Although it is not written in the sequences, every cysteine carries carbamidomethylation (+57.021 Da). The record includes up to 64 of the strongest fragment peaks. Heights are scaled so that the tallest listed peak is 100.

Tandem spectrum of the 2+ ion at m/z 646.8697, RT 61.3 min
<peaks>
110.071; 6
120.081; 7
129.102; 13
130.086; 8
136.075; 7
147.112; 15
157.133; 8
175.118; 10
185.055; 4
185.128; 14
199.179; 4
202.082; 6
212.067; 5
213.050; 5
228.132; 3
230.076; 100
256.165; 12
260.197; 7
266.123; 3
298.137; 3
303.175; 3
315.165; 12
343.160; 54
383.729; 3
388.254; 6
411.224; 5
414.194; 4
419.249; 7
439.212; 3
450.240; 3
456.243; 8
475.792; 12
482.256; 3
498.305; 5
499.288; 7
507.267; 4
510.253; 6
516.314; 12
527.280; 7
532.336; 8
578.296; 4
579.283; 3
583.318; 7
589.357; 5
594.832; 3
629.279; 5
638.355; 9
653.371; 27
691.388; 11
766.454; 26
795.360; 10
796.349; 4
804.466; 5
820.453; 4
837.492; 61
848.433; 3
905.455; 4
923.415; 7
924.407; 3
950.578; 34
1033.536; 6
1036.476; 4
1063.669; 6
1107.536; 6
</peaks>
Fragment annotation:
m/z 110.071: immonium H
m/z 129.102: y1-H2O
m/z 130.086: y1-NH3
m/z 147.112: y1
m/z 157.133: int(LA-CO)
m/z 185.128: int(LA)
m/z 202.082: a2
m/z 212.067: b2-H2O
m/z 213.050: b2-NH3
m/z 228.132: int(NL)
m/z 230.076: b2
m/z 260.197: y2
m/z 266.123: int(HQ)
m/z 315.165: a3
m/z 343.160: b3
m/z 383.729: y6++
m/z 388.254: y3
m/z 419.249: y7++
m/z 439.212: b4-NH3
m/z 456.243: b4
m/z 475.792: y8++
m/z 498.305: y4-H2O
m/z 499.288: y4-NH3
m/z 507.267: int(LHQQ)
m/z 510.253: b5-NH3
m/z 516.314: y4
m/z 527.280: b5
m/z 532.336: y9++
m/z 589.357: y10++
m/z 638.355: precursor-NH3++
m/z 653.371: y5
m/z 766.454: y6
m/z 837.492: y7
m/z 950.578: y8
m/z 1033.536: b9
m/z 1063.669: y9
Top hit: DNLLALHQQLK
Chance of being right: 0.99
Modified residues: none; Formula: C57H97N17O17; Precursor error: +0.0 ppm; Bonds covered: 10 of 10; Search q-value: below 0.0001; Order not fixed by the main ion series: none

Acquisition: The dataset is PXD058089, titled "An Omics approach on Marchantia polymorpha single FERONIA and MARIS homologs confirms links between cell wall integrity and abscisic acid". The sample material stems from Marchantia polymorpha. Conditions of this sample: run type: fraction series; material: thallus with rhizoids; pooled conditions: Tak-1, Tak-2, Mpfer-1, Mpmri-1; extract: strong cation exchange fractionation; fraction: SCX fraction 8. Enzyme used for proteolysis: trypsin. Peptides were fragmented with HCD and the spectra were recorded on Q Exactive Plus.